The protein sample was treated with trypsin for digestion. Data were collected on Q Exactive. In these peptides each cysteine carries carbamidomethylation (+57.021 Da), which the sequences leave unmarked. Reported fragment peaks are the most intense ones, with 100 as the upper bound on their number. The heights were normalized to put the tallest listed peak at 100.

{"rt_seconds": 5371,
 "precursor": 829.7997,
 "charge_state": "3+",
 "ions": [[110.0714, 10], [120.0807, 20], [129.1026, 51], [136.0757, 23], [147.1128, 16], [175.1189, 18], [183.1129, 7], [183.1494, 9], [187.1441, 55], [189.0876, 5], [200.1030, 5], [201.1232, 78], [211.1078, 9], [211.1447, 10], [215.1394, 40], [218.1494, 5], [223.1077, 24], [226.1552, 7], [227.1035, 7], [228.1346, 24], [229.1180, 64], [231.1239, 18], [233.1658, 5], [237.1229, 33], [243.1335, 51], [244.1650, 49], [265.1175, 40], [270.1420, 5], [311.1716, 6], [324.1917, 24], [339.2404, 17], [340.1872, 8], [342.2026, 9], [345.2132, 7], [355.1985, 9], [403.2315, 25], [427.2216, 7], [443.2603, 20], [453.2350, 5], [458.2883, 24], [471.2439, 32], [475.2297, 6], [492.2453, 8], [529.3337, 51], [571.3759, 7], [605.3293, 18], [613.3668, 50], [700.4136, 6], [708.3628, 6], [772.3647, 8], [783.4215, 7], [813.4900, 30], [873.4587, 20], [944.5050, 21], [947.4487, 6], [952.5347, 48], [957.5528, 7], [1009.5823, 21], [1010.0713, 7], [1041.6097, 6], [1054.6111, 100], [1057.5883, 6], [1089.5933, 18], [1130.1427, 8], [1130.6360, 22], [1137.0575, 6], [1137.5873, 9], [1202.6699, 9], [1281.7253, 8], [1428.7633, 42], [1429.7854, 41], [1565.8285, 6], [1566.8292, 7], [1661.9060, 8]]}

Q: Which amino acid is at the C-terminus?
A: K, that is, lysine.

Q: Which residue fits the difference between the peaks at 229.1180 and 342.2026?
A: Observed difference: 113.0846. Matching residue: leucine or isoleucine (L/I). Residue mass: 113.0841.

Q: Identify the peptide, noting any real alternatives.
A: {"EVIELPIKHPELFESLGIAQPK": "99%"}

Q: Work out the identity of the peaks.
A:
* 110.0714 = imm. H
* 120.0807 = imm. F
* 129.1026 = y1-H2O
* 147.1128 = y1
* 201.1232 = a2
* 211.1078 = b2-H2O
* 226.1552 = y2-H2O
* 229.1180 = b2
* 244.1650 = y2
* 324.1917 = b3-H2O
* 339.2404 = int PIK
* 340.1872 = int ELP
* 342.2026 = b3
* 355.1985 = y3-NH3
* 443.2603 = y4
* 453.2350 = b4-H2O
* 471.2439 = b4
* 613.3668 = y6
* 783.4215 = y14²⁺
* 813.4900 = y8
* 952.5347 = y17²⁺
* 1041.6097 = b9-H2O
* 1089.5933 = y10
* 1130.1427 = y20²⁺
* 1202.6699 = y11
* 1428.7633 = y13
* 1565.8285 = y14
* 1566.8292 = y14 M+1
Probably co-isolated: TYLNLPSEIVPATLK [z=2] - b2 265.1175, b4 492.2453, y5 529.3337, b5 605.3293, y10 1054.6111